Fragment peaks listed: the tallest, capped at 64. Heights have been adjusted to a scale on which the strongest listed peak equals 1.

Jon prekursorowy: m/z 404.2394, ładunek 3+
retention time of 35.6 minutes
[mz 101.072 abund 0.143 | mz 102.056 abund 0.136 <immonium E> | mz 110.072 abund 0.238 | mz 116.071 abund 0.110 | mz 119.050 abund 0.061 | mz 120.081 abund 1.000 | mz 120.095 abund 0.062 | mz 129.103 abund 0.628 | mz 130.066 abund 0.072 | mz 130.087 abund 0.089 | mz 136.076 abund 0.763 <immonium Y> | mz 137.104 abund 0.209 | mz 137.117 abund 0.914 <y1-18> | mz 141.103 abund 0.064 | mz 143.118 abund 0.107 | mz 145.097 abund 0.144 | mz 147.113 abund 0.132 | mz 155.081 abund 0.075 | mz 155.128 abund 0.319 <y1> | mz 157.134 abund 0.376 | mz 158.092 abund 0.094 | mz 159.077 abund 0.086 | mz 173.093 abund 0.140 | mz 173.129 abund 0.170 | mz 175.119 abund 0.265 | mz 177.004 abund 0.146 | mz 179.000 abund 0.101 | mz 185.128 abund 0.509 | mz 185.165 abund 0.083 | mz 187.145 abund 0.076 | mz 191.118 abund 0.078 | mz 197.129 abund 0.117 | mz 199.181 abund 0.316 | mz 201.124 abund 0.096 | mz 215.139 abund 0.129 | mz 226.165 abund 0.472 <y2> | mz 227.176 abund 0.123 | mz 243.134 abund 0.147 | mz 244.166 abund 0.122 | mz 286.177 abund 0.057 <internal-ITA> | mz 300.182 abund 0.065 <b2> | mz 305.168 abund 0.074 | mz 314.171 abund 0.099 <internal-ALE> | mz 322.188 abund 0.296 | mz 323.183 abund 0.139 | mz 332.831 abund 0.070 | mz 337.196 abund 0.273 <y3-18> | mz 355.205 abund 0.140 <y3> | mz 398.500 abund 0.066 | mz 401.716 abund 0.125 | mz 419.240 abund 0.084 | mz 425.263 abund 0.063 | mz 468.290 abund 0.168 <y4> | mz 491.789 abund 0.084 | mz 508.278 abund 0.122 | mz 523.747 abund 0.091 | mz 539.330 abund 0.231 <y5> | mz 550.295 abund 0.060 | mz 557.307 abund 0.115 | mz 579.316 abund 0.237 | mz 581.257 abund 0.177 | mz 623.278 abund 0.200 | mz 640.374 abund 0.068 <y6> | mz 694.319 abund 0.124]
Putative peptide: YK(+8.01)ASITALEAK(+8.01) - 0.99
Modifications: a heavy SILAC label on K2 and a heavy SILAC label on K11 | Molecular formula: C42[13C]12H91N9[15N]4O17 | Calculated monoisotopic mass: 1209.6940 Da | Matched intensity: 31% | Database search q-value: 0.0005 | Source protein: Myosin-9 (MYH9, P35579) | Observed mass: 1209.696 Da | Residues whose order the peaks leave open: Y1-K2, A3-I5

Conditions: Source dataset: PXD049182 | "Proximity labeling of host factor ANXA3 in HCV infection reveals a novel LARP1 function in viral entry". The study looks for host proteins near annexin A3 (ANXA3) in hepatitis C virus-infected hepatoma cells, using BioID2 proximity labeling with SILAC quantification. ANXA3-BioID2 or BioID2-only cells, HCV-infected or uninfected, were biotin-labeled. Sample details: organism: Homo sapiens; hepatitis C virus; strain: Huh7.5; material: cell lysate streptavidin pull-down; extract: biotinylated proteins, streptavidin enrichment, in-gel trypsin digest. The protease used was trypsin. The peptide ions were fragmented by HCD; the mass spectrometer was Q Exactive.